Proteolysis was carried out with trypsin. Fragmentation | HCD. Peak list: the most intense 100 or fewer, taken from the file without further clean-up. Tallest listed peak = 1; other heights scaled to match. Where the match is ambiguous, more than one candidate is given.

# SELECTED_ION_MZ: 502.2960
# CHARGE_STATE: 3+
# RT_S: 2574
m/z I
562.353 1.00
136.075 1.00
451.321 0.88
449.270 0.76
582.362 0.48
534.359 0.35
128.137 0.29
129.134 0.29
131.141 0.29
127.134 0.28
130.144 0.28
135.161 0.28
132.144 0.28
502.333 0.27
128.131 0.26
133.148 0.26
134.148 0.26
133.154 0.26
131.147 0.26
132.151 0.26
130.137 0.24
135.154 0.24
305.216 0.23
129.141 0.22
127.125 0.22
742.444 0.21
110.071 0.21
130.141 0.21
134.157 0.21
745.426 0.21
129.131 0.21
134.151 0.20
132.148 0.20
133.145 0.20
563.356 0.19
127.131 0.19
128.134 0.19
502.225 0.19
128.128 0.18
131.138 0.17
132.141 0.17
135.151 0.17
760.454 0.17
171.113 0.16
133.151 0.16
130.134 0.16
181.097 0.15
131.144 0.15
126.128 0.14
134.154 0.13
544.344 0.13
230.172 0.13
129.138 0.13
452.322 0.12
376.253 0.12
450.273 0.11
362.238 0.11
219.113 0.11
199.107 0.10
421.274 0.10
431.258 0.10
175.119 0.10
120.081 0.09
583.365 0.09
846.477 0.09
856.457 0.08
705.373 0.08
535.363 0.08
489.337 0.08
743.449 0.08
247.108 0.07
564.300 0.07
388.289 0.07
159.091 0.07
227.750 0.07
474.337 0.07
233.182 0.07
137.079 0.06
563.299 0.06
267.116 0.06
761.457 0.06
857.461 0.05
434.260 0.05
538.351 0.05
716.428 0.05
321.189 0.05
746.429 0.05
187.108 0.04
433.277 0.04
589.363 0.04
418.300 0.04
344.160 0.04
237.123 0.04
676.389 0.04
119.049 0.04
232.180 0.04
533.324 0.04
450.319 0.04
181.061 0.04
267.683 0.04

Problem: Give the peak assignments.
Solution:
| m/z | ion |
|---|---|
| 451.321 | y1 |
| 582.362 | y2 |
| 745.426 | y3 |
| 846.477 | y4 |
| 362.238 | b1 |
| 449.270 | b2 |
| 562.353 | b3 |
| 760.454 | b5 |
| 431.258 | b2-18 |
| 544.344 | b3-18 |
| 742.444 | b5-18 |
| 421.274 | a2 |
| 534.359 | a3 |
| 171.113 | int PT-28 |
| 181.097 | int PT-18 |
| 199.107 | int PT |
| 136.075 | Imm-Y |
| 305.216 | tag ion |
| 126.128 | tag reporter |
| 127.125 | tag reporter |
| 127.131 | tag reporter |
| 127.134 | tag reporter |
| 128.128 | tag reporter |
| 128.131 | tag reporter |
| 128.134 | tag reporter |
| 128.137 | tag reporter |
| 129.131 | tag reporter |
| 129.134 | tag reporter |
| 129.138 | tag reporter |
| 129.141 | tag reporter |
| 130.134 | tag reporter |
| 130.137 | tag reporter |
| 130.141 | tag reporter |
| 130.144 | tag reporter |
| 131.138 | tag reporter |
| 131.141 | tag reporter |
| 131.144 | tag reporter |
| 131.147 | tag reporter |
| 132.141 | tag reporter |
| 132.144 | tag reporter |
| 132.148 | tag reporter |
| 132.151 | tag reporter |
| 133.145 | tag reporter |
| 133.148 | tag reporter |
| 133.151 | tag reporter |
| 133.154 | tag reporter |
| 134.148 | tag reporter |
| 134.151 | tag reporter |
| 134.154 | tag reporter |
| 134.157 | tag reporter |
| 135.151 | tag reporter |
| 135.154 | tag reporter |
| 135.161 | tag reporter |
| 137.079 | Imm-Y M+1 |
| 450.273 | b2 M+1 |
| 452.322 | y1 M+1 |
| 535.363 | a3 M+1 |
| 563.356 | b3 M+1 |
| 583.365 | y2 M+1 |
| 743.449 | b5-18 M+1 |
| 746.429 | y3 M+1 |
| 761.457 | b5 M+1 |

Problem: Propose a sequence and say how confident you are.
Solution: [+304.2071]-GSIPTYMK[+304.2071] (prob. 99%)

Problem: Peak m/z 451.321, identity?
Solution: That's y1 at m/z 451.321, in other words the last residue (K), charge 1+.

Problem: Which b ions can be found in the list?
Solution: b1, b2, b3 and b5.